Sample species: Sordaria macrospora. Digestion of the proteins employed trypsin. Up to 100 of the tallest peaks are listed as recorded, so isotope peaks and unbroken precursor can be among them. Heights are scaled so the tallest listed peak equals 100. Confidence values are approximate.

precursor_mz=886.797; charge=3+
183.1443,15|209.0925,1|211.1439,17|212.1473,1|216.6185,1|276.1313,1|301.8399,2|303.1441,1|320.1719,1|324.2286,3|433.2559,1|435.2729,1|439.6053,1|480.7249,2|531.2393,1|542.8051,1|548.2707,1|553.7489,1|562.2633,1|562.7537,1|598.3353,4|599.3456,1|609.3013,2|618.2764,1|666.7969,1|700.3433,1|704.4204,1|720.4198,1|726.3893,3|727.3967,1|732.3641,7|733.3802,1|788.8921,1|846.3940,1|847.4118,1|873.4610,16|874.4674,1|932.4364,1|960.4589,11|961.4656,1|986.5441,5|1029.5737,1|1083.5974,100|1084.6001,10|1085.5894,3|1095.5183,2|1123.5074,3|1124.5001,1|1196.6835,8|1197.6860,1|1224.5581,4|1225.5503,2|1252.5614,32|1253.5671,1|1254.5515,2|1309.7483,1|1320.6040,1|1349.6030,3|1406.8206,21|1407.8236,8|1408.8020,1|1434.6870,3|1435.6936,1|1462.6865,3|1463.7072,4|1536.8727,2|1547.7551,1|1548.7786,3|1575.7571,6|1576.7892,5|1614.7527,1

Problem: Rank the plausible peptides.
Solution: YRLPSDNNYEPLLPIFQYFLR
Assignment confidence: secure

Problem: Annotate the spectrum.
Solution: int LP 211.1439, int LP iso1 212.1473, int FQ 276.1313, b2-NH3 303.1441, b2 320.1719, int PLL 324.2286, b3 433.2559, y3 435.2729, b8++ 480.7249, b9-NH3++ 553.7489, b9++ 562.2633, y4 598.3353, b10-NH3++ 618.2764, b11-NH3++ 666.7969, y5 726.3893, y5 iso1 727.3967, b6 732.3641, b7 846.3940, y6 873.4610, y6 iso1 874.4674, b8 960.4589, b8 iso1 961.4656, y7 986.5441, y8 1083.5974, y8 iso1 1084.6001, a9 1095.5183, b9 1123.5074, y9 1196.6835, y9 iso1 1197.6860, a10 1224.5581, b10 1252.5614, b10 iso1 1253.5671, y10 1309.7483, b11 1349.6030, y11 1406.8206, y11 iso1 1407.8236, b12 1462.6865, b13 1575.7571

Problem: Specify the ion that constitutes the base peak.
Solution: Ion: y8. m/z: 1083.5974. Corresponds to the last 8 residues (PIFQYFLR), charge 1+.

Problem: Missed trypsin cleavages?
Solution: 1, C-terminal to R2.